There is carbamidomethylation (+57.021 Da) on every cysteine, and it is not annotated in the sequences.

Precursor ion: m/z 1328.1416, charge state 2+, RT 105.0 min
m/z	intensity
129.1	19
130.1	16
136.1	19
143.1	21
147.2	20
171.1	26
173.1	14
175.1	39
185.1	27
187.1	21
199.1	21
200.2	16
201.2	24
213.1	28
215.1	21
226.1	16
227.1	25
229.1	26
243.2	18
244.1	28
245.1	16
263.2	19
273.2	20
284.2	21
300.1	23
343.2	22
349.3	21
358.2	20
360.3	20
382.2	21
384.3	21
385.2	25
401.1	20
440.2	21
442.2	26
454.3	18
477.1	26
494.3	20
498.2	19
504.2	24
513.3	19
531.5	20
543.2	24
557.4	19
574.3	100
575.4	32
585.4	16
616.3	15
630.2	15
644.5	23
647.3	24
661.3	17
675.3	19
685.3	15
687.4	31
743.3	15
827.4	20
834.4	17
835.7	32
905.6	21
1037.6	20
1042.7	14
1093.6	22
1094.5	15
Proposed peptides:
1. AVVDFDLPEPGSYATGMAFLPQSSR	almost certain
Calculated monoisotopic mass: 2654.2687 Da | Explained intensity: 35% | Bonds covered: 12 of 24
Ions assigned: 136.1 is immonium Y, 143.1 is a2, 171.1 is b2, 175.1 is y1, 349.3 is y3, 385.2 is b4, 477.1 is y4, 504.2 is a5, 574.3 is y5, 575.4 is y5 M+1, 647.3 is b6, 687.4 is y6, 834.4 is y7, 835.7 is y16++, 905.6 is y8, 1093.6 is y10, 1094.5 is y10 M+1

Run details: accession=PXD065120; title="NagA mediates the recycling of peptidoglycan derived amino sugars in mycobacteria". The sample derives from Mycolicibacterium smegmatis. Experimental condition: material: whole cells; medium: Middlebrook 7H9; time: mid-exponential phase (OD600 0.8); genotype: nagA deletion mutant. The sample was digested using trypsin. Data acquired on Orbitrap Fusion. Expect fragment mass errors of up to 0.5 m/z.